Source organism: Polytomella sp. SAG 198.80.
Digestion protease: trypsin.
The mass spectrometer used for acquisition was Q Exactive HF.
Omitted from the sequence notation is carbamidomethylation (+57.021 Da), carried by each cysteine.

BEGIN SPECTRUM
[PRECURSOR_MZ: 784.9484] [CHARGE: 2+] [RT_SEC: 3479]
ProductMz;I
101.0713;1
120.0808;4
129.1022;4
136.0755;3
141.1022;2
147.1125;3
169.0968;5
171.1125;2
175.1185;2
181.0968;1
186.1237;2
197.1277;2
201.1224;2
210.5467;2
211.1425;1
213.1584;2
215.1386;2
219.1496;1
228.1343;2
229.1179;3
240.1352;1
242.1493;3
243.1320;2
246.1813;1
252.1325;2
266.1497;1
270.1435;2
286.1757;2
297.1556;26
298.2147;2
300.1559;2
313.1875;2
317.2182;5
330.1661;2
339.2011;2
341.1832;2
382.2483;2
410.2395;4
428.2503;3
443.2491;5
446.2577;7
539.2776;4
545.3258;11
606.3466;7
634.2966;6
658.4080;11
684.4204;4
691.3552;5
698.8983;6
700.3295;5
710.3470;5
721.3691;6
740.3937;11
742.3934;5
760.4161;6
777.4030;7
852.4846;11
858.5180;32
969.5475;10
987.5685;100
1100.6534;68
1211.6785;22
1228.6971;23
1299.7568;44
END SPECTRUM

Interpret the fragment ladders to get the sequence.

Neutral precursor mass: 1567.882 Da, from m/z 784.9484 at charge 2+.

The y-ion series, read from the C-terminus, with a start of 19.018 (water plus a proton):
y1 147.1125: +128.0947 = K
y2 246.1813: +99.0688 = V
y3 317.2182: +71.0369 = A
y4 446.2577: +129.0395 = E
y5 545.3258: +99.0681 = V
y6 658.4080: +113.0822 = L/I
y8 858.5180: +200.1100 = a gap that may be L/I + S, or T + V (this step gives no order)
y9 987.5685: +129.0505 = E
y10 1100.6534: +113.0849 = L/I
y11 1228.6971: +128.0437 = Q
Mass difference, last y ion to MH+: 340.19 = a stretch of undetermined residues

In the b series, reading runs from the N-terminus and begins at a proton (1.007):
b? 270.1435: +269.1362 = a stretch of undetermined residues
b? 341.1832: +71.0397 = A

These singly charged ions give only part of the sequence: <269.1362>AQLE<200.1100>LVEAVK. L stands for leucine or isoleucine, which have the same mass.

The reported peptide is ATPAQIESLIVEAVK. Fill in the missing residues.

The gap of 269.1362 is ATP, calculated 269.138.
The gap of 200.1100 is SL, calculated 200.116.
The whole peptide comes to 1567.882 Da, against 1567.882 measured.

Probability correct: 99%
Interpreted peaks:
147.1125 → y1
246.1813 → y2
317.2182 → y3
446.2577 → y4
545.3258 → y5
658.4080 → y6
858.5180 → y8
987.5685 → y9
1100.6534 → y10
1228.6971 → y11
1299.7568 → y12
698.8983 → y13^2
270.1435 → b3
341.1832 → b4
129.1022 → y1-18
428.2503 → y4-18
969.5475 → y9-18
1211.6785 → y11-17
606.3466 → y11-17^2
252.1325 → b3-18
242.1493 → a3
313.1875 → a4
141.1022 → internal-PA-28
169.0968 → internal-PA
171.1125 → internal-AV
201.1224 → internal-SL
213.1584 → internal-IV
215.1386 → internal-IE-28
229.1179 → internal-VE
243.1320 → internal-IE
297.1556 → internal-PAQ
300.1559 → internal-VEA
330.1661 → internal-IES
410.2395 → internal-PAQI
443.2491 → internal-IESL
539.2776 → internal-PAQIE
101.0713 → imm(Q)